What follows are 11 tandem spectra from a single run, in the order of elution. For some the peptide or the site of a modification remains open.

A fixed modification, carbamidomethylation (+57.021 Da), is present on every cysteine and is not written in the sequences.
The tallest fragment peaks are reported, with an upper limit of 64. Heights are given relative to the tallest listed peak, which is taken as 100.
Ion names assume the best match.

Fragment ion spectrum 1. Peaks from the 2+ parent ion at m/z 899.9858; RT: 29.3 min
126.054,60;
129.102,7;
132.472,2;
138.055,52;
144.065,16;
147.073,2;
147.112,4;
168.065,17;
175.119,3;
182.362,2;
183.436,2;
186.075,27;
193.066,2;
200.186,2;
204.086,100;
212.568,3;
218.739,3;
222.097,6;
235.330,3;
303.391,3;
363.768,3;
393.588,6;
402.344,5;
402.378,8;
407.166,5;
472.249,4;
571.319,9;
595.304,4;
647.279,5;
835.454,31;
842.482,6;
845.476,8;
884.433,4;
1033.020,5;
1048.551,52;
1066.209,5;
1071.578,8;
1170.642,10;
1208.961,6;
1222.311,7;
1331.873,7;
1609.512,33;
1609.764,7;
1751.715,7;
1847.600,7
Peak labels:
mz,ion
1170.642,y11
571.319,y5
1071.578,y10
129.102,y1-18
472.249,y4
147.112,y1
Candidates, best first: {"KTANDVVTQTGIVHTSK": "high"}
Precursor mass error: -0.8 ppm; Backbone bonds with an ion: 5 of 16; Species: Schistosoma mansoni

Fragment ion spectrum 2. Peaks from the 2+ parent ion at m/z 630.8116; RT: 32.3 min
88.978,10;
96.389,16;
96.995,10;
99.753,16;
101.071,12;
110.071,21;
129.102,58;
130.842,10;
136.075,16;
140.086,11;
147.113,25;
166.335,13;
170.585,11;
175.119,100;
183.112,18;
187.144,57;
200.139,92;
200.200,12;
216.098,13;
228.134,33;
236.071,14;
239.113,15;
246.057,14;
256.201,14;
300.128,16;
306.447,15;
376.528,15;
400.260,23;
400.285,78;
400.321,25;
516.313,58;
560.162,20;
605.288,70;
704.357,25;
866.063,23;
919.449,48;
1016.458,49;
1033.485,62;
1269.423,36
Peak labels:
mz,ion
175.119,y1
200.139,a2
605.288,y5
1033.485,y9
1016.458,y9-17
919.449,y8
228.134,b2
704.357,y6
216.098,internal NT
Candidates, best first: {"NLNTNVSEVDR": "very high"}
Precursor mass error: -1.5 ppm; Backbone bonds with an ion: 5 of 10

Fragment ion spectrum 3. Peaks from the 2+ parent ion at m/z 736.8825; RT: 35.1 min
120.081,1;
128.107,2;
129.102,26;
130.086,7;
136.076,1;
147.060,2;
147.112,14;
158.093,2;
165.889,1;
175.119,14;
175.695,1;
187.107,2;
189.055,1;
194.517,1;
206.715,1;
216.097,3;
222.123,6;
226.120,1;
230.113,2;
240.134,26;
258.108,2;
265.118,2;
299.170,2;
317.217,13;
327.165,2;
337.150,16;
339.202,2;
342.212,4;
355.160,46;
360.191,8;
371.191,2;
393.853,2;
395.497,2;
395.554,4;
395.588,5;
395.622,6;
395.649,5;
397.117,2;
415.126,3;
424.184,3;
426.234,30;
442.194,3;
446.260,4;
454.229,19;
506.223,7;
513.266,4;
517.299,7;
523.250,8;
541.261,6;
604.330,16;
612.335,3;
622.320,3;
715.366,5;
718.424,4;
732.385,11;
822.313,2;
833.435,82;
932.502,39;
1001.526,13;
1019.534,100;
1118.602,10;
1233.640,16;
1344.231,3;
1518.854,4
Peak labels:
mz,ion
1019.534,y10
833.435,y8
355.160,b3
932.502,y9
426.234,a4
240.134,b2
129.102,y1-18
454.229,b4
604.330,y6
1233.640,y12
337.150,b3-18
147.112,y1
1001.526,y10-18
317.217,y3
732.385,y7
1118.602,y11
523.250,b5-18
130.086,y1-17
517.299,y5
222.123,b2-18
541.261,b5
715.366,y7-17
446.260,y4
513.266,a5
622.320,b6-18
216.097,internal QS
230.113,internal TQ
371.191,b7^2+
327.165,a3
187.107,internal VS
258.108,internal AEG
Candidates, best first: {"[Gln->pyro-Glu]-QKDVSVTQSAEGIK": "very high"}
Precursor mass error: -0.9 ppm; Backbone bonds with an ion: 11 of 13

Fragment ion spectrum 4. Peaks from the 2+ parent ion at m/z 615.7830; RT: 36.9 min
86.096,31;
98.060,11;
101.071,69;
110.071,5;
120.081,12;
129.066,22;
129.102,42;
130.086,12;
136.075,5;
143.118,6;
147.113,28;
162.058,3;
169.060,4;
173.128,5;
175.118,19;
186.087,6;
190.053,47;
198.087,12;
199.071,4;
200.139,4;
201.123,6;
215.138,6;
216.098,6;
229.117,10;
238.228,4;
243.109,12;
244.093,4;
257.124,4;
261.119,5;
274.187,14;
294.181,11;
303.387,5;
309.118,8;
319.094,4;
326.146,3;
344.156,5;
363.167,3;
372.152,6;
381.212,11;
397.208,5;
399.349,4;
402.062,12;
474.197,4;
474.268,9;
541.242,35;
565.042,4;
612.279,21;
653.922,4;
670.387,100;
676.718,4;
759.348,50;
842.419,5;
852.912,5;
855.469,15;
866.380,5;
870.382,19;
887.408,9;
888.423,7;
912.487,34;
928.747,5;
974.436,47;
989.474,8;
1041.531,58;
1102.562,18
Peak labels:
mz,ion
101.071,a2
759.348,y6
974.436,y8
129.102,y1-18
541.242,y4
147.113,y1
129.066,b2
612.279,y5
870.382,y7-17
130.086,y1-17
120.081,imm F
294.181,y2
381.212,y3
887.408,y7
344.156,b4
257.124,b3
363.167,internal SQF
326.146,b4-18
Candidates, best first: {"GAQSQFACSFK": "very high"}
Precursor mass error: +1.3 ppm; Backbone bonds with an ion: 9 of 10; Species: Schistosoma mansoni

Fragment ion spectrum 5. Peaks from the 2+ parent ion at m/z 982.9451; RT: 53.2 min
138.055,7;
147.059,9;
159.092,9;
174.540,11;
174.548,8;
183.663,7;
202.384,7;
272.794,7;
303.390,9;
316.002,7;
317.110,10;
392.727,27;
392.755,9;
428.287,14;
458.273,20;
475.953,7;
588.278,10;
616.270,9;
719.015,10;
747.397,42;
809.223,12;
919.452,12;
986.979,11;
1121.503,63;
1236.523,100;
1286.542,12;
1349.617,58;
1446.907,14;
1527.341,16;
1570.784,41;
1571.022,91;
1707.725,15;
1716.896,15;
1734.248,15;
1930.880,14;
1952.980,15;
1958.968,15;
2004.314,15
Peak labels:
mz,ion
1236.523,y12
1121.503,y11
1349.617,y13
747.397,y7
458.273,y4
919.452,y9
588.278,a6
317.110,internal GGSD
159.092,imm W
616.270,b6
Candidates, best first: {"IGGSDWIDSDGDTTSPVSR": "high"}
Precursor mass error: -0.1 ppm; Backbone bonds with an ion: 6 of 18

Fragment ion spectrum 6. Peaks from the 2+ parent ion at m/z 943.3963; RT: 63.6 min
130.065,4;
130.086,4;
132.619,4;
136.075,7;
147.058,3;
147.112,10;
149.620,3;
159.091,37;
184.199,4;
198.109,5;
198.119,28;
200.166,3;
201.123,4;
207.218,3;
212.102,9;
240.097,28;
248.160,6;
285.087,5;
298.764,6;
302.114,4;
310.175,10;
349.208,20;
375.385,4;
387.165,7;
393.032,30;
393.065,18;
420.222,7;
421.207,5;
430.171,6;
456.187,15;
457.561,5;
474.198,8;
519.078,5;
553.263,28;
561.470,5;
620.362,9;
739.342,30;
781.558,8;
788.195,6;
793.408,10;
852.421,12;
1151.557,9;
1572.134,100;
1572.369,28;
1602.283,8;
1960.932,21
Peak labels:
mz,ion
159.091,imm W
739.342,y5
553.263,y4
852.421,y6
310.175,y2
147.112,y1
420.222,y3-18
136.075,imm Y
430.171,internal WDQ
421.207,y3-17
130.086,y1-17
Candidates, best first: {"DSWDNCQQLWDQYK": "high"}
Precursor mass error: +2.3 ppm; Backbone bonds with an ion: 5 of 13

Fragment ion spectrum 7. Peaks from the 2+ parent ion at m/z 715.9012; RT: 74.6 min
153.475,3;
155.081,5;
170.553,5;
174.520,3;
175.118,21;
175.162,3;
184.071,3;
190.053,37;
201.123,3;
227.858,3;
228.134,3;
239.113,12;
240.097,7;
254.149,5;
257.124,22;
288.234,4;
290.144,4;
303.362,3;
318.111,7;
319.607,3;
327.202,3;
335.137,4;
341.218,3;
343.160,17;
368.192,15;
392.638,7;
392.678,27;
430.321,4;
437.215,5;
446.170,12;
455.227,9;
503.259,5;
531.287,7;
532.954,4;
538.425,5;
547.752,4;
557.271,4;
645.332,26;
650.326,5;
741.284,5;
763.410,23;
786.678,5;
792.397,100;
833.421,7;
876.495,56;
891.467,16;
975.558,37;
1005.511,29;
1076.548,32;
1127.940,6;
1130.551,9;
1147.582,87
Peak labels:
mz,ion
876.495,y7
975.558,y8
763.410,y6
175.118,y1
343.160,b3
650.326,y5
503.259,y4
201.123,a2
327.202,internal NLV
Candidates, best first: {"LDNLVIIFDVNR": "very high"}
Precursor mass error: -3.5 ppm; Backbone bonds with an ion: 7 of 11

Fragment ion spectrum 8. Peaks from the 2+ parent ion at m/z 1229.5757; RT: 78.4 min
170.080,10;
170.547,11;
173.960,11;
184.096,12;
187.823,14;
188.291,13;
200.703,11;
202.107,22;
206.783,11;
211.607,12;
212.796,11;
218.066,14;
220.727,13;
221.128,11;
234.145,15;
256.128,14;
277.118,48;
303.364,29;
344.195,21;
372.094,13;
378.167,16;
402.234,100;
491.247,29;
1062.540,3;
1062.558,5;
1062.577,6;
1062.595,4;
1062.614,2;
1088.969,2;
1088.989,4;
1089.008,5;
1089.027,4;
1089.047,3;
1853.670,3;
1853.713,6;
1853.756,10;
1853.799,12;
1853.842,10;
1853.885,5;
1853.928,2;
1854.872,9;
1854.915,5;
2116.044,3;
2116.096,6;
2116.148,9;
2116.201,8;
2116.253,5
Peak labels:
mz,ion
402.234,y4
491.247,b4
344.195,b3-18
378.167,internal TFE
234.145,y2
256.128,internal PAS
Candidates, best first: {"LTFELPDNEGICFYEDLPASK": "low"}

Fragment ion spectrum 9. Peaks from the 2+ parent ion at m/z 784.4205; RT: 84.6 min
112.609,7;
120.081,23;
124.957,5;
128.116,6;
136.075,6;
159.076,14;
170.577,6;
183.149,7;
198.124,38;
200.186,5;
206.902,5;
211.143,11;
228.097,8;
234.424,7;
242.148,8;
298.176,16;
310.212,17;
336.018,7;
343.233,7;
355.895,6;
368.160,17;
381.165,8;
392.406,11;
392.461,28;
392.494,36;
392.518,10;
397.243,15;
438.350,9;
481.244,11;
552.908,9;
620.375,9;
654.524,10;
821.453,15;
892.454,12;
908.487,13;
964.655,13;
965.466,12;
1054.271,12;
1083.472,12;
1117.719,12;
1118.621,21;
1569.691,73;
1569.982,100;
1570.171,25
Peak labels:
mz,ion
120.081,imm F
1118.621,b10
368.160,b3
821.453,b7
159.076,y2-18
908.487,b8
481.244,b4
136.075,imm Y
Candidates, best first: {"YGFIQIVSPIVSSAS": "high"}
Precursor mass error: -1.9 ppm; Backbone bonds with an ion: 5 of 14

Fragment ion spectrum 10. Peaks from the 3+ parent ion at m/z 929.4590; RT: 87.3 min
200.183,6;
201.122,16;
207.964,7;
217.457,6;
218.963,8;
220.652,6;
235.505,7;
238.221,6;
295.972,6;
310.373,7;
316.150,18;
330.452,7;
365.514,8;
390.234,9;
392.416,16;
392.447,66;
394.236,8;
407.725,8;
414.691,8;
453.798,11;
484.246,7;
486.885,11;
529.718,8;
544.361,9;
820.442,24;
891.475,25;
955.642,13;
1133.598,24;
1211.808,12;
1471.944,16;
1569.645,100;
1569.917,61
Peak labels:
mz,ion
891.475,y9
820.442,y8
1133.598,y11
316.150,b3
201.122,b2
390.234,y4
Candidates, best first: {"TVDISYGGETGFNQAIELATDTLSGVK": "low"}

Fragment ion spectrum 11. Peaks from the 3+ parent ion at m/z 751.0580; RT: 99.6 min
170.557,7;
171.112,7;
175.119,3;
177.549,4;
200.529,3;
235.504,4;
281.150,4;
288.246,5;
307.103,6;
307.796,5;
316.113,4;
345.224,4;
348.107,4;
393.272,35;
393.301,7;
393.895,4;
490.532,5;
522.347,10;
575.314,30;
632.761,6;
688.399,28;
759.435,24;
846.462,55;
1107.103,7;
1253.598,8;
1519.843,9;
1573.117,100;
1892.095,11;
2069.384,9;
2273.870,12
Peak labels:
mz,ion
846.462,y8
575.314,y5
688.399,y6
759.435,y7
1253.598,y11
171.112,b2
345.224,y3
316.113,internal ADE
175.119,y1
Candidates, best first: {"GLLTMLNLAADEYSALTEAVR": "high"}
Precursor mass error: -2.0 ppm; Backbone bonds with an ion: 8 of 20; Species: Schistosoma mansoni

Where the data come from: This one is from Schistosoma mansoni. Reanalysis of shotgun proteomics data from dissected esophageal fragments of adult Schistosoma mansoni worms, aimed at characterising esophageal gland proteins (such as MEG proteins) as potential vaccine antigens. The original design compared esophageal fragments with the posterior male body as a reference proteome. The sample: material: esophageal fragment of adult worm; time: adult, 45 days after mouse infection. Proteolytic enzyme: trypsin. Mass spectrometer used: Q Exactive HF.